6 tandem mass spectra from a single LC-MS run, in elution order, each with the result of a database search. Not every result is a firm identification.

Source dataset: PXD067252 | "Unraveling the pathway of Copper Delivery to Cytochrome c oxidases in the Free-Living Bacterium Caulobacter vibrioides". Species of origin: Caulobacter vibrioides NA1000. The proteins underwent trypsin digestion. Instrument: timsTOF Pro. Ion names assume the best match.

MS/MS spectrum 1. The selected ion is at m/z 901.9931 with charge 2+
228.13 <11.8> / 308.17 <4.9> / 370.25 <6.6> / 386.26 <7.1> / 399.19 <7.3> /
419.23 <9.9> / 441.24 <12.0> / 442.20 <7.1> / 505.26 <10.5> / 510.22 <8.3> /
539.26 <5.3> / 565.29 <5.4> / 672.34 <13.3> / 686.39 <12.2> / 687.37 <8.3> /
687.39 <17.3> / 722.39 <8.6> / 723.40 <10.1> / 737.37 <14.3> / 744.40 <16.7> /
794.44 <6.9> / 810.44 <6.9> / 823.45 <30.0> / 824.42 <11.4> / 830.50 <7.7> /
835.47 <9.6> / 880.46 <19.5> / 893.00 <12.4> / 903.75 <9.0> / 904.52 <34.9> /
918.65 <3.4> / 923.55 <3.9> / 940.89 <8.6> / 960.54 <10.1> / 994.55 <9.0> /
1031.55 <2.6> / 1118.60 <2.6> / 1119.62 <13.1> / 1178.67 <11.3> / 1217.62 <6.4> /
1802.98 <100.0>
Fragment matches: y(5) 419.23 | y(8) +PLG 686.39 | y(9) +H 823.45 | y(10) +G 880.46 | b(2) +LN 228.13 | b(4) +VN 441.24 | b(9) 810.44 | b(10) +L 923.55 | b(8)-NH3 722.39 | prec-H2O^2 893.00 | prec 1802.98
ID: LNVNGGAIALGHPLGGSGAK
Reliability: 0.90
Monoisotopic mass: 1801.9799 Da
Share of listed intensity explained: 44%
Taxon: Caulobacter vibrioides
Residues whose order the peaks leave open: L1-N2, V3-N4, G5-A9, P13-G15, G16-K20

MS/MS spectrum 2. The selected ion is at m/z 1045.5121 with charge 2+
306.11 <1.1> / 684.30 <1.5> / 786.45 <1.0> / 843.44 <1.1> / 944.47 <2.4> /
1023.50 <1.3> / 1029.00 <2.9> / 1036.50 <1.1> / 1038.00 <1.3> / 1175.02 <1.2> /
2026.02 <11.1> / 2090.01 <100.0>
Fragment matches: y(8) 786.45 | y(18)^2 843.44 | b(7) 684.30 | prec-H2O^2 1036.50 | prec 2090.01
ID: GM[Oxidation]TVAAHGSTFGGNPLAMAVGK
Reliability: 0.60

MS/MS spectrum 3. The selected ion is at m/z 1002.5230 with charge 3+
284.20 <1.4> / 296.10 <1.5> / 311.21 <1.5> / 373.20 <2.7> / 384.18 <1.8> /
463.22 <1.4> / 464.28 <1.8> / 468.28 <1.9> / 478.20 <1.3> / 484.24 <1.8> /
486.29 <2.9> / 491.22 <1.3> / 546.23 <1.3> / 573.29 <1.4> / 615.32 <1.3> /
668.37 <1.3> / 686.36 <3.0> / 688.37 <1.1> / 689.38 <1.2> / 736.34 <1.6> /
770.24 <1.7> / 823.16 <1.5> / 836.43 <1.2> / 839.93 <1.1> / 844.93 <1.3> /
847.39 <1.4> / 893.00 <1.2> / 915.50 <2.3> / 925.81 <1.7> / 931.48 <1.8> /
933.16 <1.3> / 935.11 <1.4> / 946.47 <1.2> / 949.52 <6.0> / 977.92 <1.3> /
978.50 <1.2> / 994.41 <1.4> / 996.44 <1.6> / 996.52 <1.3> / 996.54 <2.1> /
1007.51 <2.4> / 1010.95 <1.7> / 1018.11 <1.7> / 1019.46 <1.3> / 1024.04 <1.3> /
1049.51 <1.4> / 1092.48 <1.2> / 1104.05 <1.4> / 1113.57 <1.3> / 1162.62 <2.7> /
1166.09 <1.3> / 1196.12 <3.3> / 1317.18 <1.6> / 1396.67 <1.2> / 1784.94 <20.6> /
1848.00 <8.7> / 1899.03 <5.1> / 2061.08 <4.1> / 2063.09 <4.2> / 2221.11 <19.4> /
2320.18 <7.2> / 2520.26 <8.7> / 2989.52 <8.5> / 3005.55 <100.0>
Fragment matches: y(16) 1784.94 | y(17)^2 +I 949.52 | y(18) +Y 2061.08 | y(19) +C[Carbamidomethyl] 2221.11 | y(20) +V 2320.18 | y(21)^2 +A 1196.12 | y(22) +E 2520.26 | y(23)^2 +I 1317.18 | b(4) 373.20 | b(5) +I 486.29 | b(5)-H2O 468.28 | prec-H2O^3 996.52 | prec 3005.55 | int. PGEGH 478.20
ID: LTTGIEAVC[Carbamidomethyl]YIPGEGHNLQEHSVVLIR
Reliability: 0.90
Monoisotopic mass: 3004.5440 Da
Share of listed intensity explained: 65%
Taxon: Caulobacter vibrioides
Residues whose order the peaks leave open: L1-G4, P12-R27

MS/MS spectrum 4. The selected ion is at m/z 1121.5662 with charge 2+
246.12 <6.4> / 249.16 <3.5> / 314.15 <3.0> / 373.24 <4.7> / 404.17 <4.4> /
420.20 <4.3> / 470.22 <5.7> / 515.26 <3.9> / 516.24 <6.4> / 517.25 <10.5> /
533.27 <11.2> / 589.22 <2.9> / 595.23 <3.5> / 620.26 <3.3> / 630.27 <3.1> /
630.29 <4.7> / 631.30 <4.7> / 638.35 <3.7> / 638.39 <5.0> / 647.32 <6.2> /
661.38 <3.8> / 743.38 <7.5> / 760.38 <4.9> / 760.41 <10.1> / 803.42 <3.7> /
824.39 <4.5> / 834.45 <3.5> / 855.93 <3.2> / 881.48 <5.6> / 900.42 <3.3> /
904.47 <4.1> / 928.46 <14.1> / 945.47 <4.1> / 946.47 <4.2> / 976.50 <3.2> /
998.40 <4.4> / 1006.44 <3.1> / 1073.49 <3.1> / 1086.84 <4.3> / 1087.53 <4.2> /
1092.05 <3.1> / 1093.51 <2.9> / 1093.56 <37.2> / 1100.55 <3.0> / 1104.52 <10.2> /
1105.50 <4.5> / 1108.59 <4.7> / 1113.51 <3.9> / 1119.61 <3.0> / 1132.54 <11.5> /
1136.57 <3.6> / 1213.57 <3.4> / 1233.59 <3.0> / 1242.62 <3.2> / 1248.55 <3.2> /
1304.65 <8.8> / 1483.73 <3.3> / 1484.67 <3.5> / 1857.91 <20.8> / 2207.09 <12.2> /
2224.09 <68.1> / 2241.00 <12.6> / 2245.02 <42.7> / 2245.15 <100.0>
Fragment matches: y(6) 638.39 | y(8) +DQ 881.48 | y(10) +PD 1093.56 | b(4) 420.20 | b(5) +I 533.27 | b(6) +N 647.32 | b(7) +L 760.41 | b(9) +GQ 945.47 | b(5)-H2O 515.26 | b(5)-NH3 516.24 | b(6)-NH3 630.29 | b(7)-NH3 743.38 | b(9)-NH3 928.46 | b(11)-NH3 1132.54 | b(9)+i 946.47
ID: QYGAINLGQGFPDDQGPLPVR
Reliability: 0.90
Monoisotopic mass: 2241.1178 Da
Share of listed intensity explained: 24%
Taxon: Caulobacter vibrioides
Residues whose order the peaks leave open: Q1-A4, G8-Q9, G10-F11, P12-D13, D14-Q15, G16-R21

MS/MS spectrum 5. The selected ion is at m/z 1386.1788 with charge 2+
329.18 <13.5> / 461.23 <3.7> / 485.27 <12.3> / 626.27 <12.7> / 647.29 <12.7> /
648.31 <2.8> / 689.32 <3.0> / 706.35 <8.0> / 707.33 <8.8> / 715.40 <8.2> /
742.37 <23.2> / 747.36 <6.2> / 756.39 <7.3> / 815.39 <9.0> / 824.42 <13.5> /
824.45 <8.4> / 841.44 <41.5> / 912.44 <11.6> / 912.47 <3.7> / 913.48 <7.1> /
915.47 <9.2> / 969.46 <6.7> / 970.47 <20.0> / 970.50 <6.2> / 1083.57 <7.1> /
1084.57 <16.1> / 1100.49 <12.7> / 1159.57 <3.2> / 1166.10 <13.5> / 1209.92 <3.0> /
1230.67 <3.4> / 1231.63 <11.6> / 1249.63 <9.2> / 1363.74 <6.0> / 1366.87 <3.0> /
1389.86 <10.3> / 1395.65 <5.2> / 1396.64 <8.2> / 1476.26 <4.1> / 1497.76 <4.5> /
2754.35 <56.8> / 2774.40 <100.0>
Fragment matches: y(5) 461.23 | y(9) 815.39 | y(10) +P 912.44 | y(11) +G 969.46 | y(15) 1395.65 | b(7) 742.37 | b(8) +V 841.44 | y(15)-H2O^2 689.32 | b(6)-NH3 626.27 | b(8)-NH3 824.42 | b(9)-H2O 970.50 | b(10)-H2O 1083.57 | b(10)-NH3 1084.57 | b(11)-H2O 1230.67 | b(11)-NH3 1231.63 | a(3) 329.18 | y(15)+i 1396.64
ID: QDIQGTVVFIFQPAEEGPPAGEEGGAK
Reliability: 0.90
Monoisotopic mass: 2770.3450 Da
Share of listed intensity explained: 37%
Taxon: Caulobacter vibrioides
Residues whose order the peaks leave open: Q1-V7, F9-Q12, P13-E16, P19-E22, E23-K27

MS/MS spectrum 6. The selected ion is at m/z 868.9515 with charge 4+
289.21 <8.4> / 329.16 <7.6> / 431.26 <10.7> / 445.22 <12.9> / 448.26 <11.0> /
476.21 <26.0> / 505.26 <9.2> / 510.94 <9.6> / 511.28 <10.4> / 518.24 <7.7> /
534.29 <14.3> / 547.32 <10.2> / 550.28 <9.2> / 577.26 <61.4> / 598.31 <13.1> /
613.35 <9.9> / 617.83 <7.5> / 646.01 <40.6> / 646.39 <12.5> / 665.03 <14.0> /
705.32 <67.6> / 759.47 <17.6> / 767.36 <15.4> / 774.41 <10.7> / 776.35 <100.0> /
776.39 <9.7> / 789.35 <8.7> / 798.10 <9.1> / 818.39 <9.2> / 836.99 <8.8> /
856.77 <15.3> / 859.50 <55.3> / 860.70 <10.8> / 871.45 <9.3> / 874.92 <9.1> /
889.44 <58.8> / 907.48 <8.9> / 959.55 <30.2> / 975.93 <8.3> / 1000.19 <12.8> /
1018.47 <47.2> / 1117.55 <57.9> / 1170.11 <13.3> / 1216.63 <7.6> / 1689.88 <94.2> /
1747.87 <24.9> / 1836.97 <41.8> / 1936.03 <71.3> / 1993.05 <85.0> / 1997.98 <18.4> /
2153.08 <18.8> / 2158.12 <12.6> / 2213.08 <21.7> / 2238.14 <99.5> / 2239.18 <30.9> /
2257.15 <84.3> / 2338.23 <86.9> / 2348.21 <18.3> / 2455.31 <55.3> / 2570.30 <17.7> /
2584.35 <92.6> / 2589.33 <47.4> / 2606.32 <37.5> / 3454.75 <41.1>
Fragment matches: y(4) 476.21 | y(5) +T 577.26 | y(6) +Q 705.32 | y(7) +A 776.35 | y(8) +I 889.44 | y(8)^2 445.22 | y(9) +E 1018.47 | y(10) +V 1117.55 | y(11) +V 1216.63 | b(16)^2 774.41 | b(18) +AA 1689.88 | b(19) +F 1836.97 | b(20) +V 1936.03 | b(20)^3 646.01 | b(21) +G 1993.05 | b(21)^3 665.03 | b(23) +YT 2257.15 | b(25) +VV 2455.31 | b(26) +E 2584.35 | y(3)-H2O 329.16 | y(10)-H2O^2 550.28 | b(23)-H2O 2239.18 | b(24)-H2O 2338.23 | b(24)-NH3^2 1170.11
ID: KTVLAPTSAHGTNPATAAFVGYTVVEIAQTEDGR
Reliability: 0.90
Monoisotopic mass: 3471.7634 Da
Share of listed intensity explained: 62%
Taxon: Caulobacter vibrioides
Residues whose order the peaks leave open: K1-T16, Y22-T23, E31-R34